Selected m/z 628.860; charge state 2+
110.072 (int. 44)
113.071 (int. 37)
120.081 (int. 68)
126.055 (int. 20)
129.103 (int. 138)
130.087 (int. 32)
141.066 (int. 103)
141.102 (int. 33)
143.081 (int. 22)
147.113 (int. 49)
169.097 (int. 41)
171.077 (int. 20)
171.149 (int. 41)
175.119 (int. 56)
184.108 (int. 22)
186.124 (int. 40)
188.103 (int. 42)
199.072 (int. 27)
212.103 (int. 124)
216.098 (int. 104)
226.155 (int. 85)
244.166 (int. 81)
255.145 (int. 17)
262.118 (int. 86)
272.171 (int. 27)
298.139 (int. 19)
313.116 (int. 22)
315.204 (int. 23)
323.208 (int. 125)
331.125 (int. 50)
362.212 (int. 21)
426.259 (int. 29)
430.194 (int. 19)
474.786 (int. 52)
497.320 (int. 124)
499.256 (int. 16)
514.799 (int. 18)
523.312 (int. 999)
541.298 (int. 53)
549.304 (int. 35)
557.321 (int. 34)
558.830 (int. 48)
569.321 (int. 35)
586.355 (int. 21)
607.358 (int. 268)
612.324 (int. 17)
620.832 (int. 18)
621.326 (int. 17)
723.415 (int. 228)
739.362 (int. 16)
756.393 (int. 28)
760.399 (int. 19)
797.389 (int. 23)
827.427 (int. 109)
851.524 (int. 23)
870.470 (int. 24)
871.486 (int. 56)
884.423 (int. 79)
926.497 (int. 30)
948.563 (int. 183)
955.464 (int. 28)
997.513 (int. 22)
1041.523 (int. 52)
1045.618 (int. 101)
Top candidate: [Carbamyl]-PAPPKPEPRPK
How sure: 99%
Not ruled out: none
Modifications: carbamylation on the N-terminus; Theoretical neutral mass: 1255.7037 Da; Backbone bonds with an ion: 8 of 10; Source protein: High mobility group nucleosome-binding domain-containing protein 4 (HMGN4, O00479); Protein positions: 32-42; Stretches of unproven order: P6-E7, P8-R9
Annotation: 113.07 [a1], 129.10 [y1-H2O], 130.09 [y1-NH3], 141.07 [b1], 141.10 [internal AP-CO], 147.11 [y1], 169.10 [internal AP], 184.11 [a2], 212.10 [b2], 226.16 [y2-H2O], 244.17 [y2], 323.21 [internal PPK], 362.21 [y6^2], 426.26 [y7^2], 474.79 [y8^2], 497.32 [y4], 514.80 [y9-NH3^2], 523.31 [y9^2], 549.30 [internal PPKPE], 558.83 [y10^2], 723.42 [y6], 760.40 [b7], 948.56 [y8], 1045.62 [y9]

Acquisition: Sample source (organism): Homo sapiens. Recorded for this sample: material: cell line; strain: SNU119. The enzyme used for digestion was trypsin. Tandem mass spectra were obtained by HCD.